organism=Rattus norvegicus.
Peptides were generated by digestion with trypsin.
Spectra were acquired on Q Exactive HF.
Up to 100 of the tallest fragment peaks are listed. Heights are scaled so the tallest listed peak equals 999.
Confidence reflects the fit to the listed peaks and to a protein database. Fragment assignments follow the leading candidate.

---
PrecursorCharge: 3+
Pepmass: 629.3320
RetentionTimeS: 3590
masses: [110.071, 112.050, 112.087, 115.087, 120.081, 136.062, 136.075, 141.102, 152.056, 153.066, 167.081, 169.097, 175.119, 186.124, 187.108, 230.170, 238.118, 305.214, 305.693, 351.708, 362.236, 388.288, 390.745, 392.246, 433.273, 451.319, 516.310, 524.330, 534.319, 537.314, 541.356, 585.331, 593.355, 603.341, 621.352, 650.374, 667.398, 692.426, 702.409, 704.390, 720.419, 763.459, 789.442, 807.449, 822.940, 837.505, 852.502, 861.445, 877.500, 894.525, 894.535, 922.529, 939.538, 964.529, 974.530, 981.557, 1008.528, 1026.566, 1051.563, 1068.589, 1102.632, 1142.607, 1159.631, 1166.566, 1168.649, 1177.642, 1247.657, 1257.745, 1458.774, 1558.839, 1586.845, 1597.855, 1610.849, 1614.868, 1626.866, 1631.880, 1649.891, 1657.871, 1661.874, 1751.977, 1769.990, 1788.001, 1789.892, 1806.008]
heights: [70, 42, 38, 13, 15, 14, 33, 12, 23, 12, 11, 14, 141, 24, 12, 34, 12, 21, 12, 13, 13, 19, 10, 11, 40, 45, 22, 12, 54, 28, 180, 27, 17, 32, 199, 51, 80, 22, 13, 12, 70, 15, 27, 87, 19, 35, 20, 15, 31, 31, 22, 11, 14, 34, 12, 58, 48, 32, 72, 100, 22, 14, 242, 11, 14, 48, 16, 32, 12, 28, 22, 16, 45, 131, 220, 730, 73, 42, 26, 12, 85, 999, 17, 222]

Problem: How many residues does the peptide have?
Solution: 16 amino acid residues.

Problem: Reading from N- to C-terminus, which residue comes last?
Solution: It is arginine (R).

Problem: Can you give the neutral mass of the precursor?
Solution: 1884.974 Da, from (m/z − 1.00728) × 3.

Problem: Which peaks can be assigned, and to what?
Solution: 175.119 (y1); 541.356 (y4); 1166.566 (y11); 362.236 (b1); 433.273 (b2); 534.319 (b3); 621.352 (b4); 720.419 (b5); 807.449 (b6); 1008.528 (b9); 524.330 (y4-NH3); 305.693 (y5-H3PO4^2); 667.398 (y6-H3PO4); 390.745 (y7-H3PO4^2); 837.505 (y8-H3PO4); 894.525 (y9-H3PO4); 981.557 (y10-H3PO4); 1068.589 (y11-H3PO4); 516.310 (b3-H2O); 603.341 (b4-H2O); 702.409 (b5-H2O); 789.442 (b6-H2O); 1247.657 (b12-H3PO4); 593.355 (a4); 692.426 (a5); 112.087 (imm. R-NH3); 305.214 (whole tag)

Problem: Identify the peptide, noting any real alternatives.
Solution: (+304.21)-GATSVSSGGLGS(+79.97)PLRR
Match probability: 0.99
Alternative assignments: none close

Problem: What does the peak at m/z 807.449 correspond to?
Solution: Ion b6 is the peak at m/z 807.449: the first 6 residues (GATSVS), charge 1+.

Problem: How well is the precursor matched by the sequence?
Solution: Since the calculated m/z is 629.3321, the error works out to -0.1 ppm.

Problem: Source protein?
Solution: MAP7 domain-containing protein 2 (Map7d2, D4A4L4), residues 288 to 303.

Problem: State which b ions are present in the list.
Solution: b1, b2, b3, b4, b5, b6 and b9.